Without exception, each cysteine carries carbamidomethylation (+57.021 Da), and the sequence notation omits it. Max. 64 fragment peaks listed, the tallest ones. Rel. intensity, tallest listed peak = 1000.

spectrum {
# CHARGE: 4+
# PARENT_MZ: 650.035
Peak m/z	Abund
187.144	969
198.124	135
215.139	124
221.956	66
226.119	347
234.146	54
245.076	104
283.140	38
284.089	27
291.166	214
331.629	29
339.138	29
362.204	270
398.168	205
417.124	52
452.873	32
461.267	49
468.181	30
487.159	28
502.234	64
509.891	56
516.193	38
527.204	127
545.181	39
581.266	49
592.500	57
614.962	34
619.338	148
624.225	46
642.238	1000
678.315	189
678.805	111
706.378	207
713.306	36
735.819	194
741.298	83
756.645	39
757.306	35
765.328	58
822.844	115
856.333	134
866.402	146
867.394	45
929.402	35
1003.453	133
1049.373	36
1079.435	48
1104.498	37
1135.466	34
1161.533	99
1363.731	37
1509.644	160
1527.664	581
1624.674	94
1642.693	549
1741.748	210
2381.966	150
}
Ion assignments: y2 234.146 | y3 291.166 | y4 362.204 | y5 461.267 | y7 619.338 | y8 706.378 | y9 866.402 | y10 1003.453 | y10 2+ 502.234 | y11 1104.498 | y12 1161.533 | y12 2+ 581.266 | y14 2+ 678.315 | y15 2+ 735.819 | y16 1527.664 | y16 3+ 509.891 | y17 1642.693 | y18 1741.748 | y22 2+ 1079.435 | b2 215.139 | y16-H2O 1509.644 | y17-H2O 1624.674 | a2 187.144 | internal PQ-CO 198.124 | internal PQ 226.119 | internal DE 245.076 | internal PQG 283.140 | internal PQGD 398.168 | internal GDED 417.124 | internal PQGDED 642.238
Putative peptide: TIPQGDEDVDGN[Deamidated]GHGTHCSGTVAGSK
Assignment confidence: 0.90
Other candidates: none in contention
Elemental formula: C103H161N33O44S
Theoretical neutral mass: 2596.1096 Da
Bond coverage: 17 of 25
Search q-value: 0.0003
Protein: Cerevisin (BJF96_g5295, L7W2D0)
Species: Verticillium dahliae
Measured neutral mass: 2596.111 Da
Residues whose order the peaks leave open: T1-I2, P3-Q4, G5-D8, G13-H14, G20-T21, S25-K26

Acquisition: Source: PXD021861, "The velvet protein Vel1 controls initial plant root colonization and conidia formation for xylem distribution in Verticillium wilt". Derived from Verticillium dahliae JR2. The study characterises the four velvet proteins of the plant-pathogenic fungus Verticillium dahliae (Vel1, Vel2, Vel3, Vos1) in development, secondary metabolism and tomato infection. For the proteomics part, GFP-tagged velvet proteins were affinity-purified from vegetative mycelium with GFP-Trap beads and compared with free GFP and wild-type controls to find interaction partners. Experimental condition: strain: JR2; material: mycelium; medium: potato dextrose medium; time: 72 h growth; extract: GFP-Trap affinity pull-down. Protein digestion was performed with trypsin. Mass spectrometer used: Q Exactive HF. The peak lists were processed by MaxQuant, which moves fragments of known charge to their 1+ m/z.